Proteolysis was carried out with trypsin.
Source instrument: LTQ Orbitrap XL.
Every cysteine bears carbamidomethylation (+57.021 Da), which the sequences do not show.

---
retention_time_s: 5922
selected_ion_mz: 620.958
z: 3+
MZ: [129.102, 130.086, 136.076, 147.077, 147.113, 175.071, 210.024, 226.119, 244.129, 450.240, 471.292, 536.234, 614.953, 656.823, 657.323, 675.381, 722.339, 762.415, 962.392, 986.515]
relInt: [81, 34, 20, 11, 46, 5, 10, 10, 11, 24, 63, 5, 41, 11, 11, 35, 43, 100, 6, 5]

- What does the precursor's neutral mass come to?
  1859.852 Da; that is (m/z − 1.00728) times 3.

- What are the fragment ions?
  762.415 (y8); 129.102 (y1-H2O); 471.292 (y5); 147.113 (y1); 722.339 (y13(2+)); 614.953 (prec-H2O(3+)); 675.381 (y7); 130.086 (y1-NH3); 450.240 (y9(2+)); 136.076 (immonium Y); 244.129 (DK internal); 147.077 (a2); 657.323 (y12(2+) iso1); 656.823 (y12(2+)); 962.392 (b8); 175.071 (b2)

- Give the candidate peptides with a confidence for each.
  * SSDKMYYSHSGFPGGIK [near certain, 99%]

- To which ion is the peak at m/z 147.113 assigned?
  The peak at m/z 147.113 is assigned to y1, which represents the last residue (K), charge 1+.

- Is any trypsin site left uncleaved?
  Cleavage was missed after K4, for a total of 1.